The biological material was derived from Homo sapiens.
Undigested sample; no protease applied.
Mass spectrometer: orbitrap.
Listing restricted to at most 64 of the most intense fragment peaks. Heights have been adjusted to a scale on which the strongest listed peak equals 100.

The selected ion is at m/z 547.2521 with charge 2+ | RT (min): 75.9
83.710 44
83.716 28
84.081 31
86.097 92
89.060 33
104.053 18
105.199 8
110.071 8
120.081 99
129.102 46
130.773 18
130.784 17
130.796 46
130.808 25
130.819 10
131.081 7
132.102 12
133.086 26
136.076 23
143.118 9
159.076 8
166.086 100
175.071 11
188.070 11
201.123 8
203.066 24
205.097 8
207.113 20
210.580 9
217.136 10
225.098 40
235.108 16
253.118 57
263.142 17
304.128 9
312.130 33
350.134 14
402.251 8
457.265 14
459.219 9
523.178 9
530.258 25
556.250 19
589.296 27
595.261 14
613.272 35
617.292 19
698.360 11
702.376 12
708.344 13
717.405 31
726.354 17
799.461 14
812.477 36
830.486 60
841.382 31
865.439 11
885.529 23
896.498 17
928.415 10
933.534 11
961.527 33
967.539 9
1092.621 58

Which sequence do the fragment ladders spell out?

The precursor ion at m/z 547.2521 carries charge 2+, so its neutral mass is 1092.490 Da.

b series | from N-terminus | start H+ (1.007):
b2 225.098: +224.091 = maybe H + S; order not shown
b3 312.130: +87.032 = S
b5 556.250: +244.120 = maybe F + P, or L/I + M; order not shown
b6 613.272: +57.022 = G
b7 726.354: +113.082 = L/I
b8 841.382: +115.028 = D
b9 928.415: +87.033 = S
The gap from the last b ion to the whole peptide (MH+, less water) is 147.07, which corresponds to F

That gives (224.091 Da)S(244.120 Da)GLDSF; these steps do not settle the rest. I and L are not distinguished.

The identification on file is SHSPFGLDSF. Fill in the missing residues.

224.091: SH, 224.091 by calculation
244.120: PF, 244.121 by calculation
The whole peptide comes to 1092.488 Da, against 1092.490 measured.

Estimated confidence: 99%
Fragment annotation: {"166.086": "y1", "253.118": "y2", "225.098": "b2", "312.130": "b3", "556.250": "b5", "613.272": "b6", "726.354": "b7", "841.382": "b8", "928.415": "b9", "235.108": "y2-H2O", "350.134": "y3-H2O", "595.261": "b6-H2O", "708.344": "b7-H2O", "698.360": "a7", "530.258": "internal PFGLD", "617.292": "internal PFGLDS", "86.097": "immonium L/I", "110.071": "immonium H", "120.081": "immonium F"}